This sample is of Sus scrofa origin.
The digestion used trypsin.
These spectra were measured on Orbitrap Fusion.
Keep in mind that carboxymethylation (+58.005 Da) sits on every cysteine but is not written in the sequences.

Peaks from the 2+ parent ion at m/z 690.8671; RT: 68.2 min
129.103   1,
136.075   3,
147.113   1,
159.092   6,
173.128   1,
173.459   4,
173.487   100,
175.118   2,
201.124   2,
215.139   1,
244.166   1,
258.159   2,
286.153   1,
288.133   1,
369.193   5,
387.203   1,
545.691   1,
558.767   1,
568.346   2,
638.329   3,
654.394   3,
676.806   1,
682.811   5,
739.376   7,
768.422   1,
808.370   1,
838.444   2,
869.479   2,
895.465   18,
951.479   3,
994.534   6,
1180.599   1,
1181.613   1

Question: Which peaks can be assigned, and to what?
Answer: 175.12 -> y1 +R; 638.33 -> y6; 739.38 -> y7 +T; 838.44 -> y8 +V; 895.47 -> y9 +G; 994.53 -> y10 +V; 201.12 -> b2 +VT; 387.20 -> b3 +W; 369.19 -> b3-H2O; 173.13 -> a2; 136.08 -> immonium Y; 159.09 -> immonium W

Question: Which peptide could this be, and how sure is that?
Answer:
#1 VTWVGVTGATAYR	0.99

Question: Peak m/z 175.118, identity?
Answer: That's y1 at m/z 175.118, in other words the last residue (R), charge 1+.

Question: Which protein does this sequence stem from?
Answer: Collagen alpha-1(VII) chain (COL7A1, A0A8D1EJ20), residues 794 to 806.

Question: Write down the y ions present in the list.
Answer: y1, y6, y7, y8, y9 and y10.

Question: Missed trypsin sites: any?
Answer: Count: 0.